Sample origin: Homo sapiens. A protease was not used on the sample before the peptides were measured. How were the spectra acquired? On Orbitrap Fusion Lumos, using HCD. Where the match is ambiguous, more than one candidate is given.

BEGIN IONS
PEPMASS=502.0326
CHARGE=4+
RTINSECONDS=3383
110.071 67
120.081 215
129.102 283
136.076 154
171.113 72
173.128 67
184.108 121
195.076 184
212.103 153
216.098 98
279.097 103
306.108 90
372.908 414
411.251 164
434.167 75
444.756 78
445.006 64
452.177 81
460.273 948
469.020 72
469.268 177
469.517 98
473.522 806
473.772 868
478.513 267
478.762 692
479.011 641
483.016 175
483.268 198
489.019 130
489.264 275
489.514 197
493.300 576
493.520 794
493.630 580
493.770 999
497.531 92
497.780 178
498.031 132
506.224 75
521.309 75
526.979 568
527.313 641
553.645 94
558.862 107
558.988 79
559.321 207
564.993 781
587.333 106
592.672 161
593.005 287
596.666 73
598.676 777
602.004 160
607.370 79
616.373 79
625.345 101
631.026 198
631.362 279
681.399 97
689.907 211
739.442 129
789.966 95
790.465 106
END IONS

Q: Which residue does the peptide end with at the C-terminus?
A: Phenylalanine (F).

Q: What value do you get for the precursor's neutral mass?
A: Evaluating 4 × (m/z − 1.00728) gives 2004.101 Da.

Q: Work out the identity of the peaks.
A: immonium F at 120.081, a2 at 184.108, b2-NH3 at 195.076, b2 at 212.103, y9^3 at 372.908, y10^3 at 411.251, y11^3 at 460.273, y16^4 at 473.522, y16^4 13C at 473.772, y12^3 at 493.300, y12^3 13C at 493.630, parent-H2O^4 at 497.531, parent-NH3^4 at 497.780, parent-NH3^4 13C at 498.031, y13^3 at 526.979, y13^3 13C at 527.313, y9^2 at 558.862, y14^3 at 564.993, y15^3 at 598.676, y10-H2O^2 at 607.370, y10^2 at 616.373, y16^3 at 631.026, y5-NH3 at 631.362, y11-NH3^2 at 681.399, y11^2 at 689.907, y12^2 at 739.442, y13^2 at 789.966, y13^2 13C at 790.465

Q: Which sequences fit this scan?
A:
1) NPTNTVFDAKRLIGRRF (99%)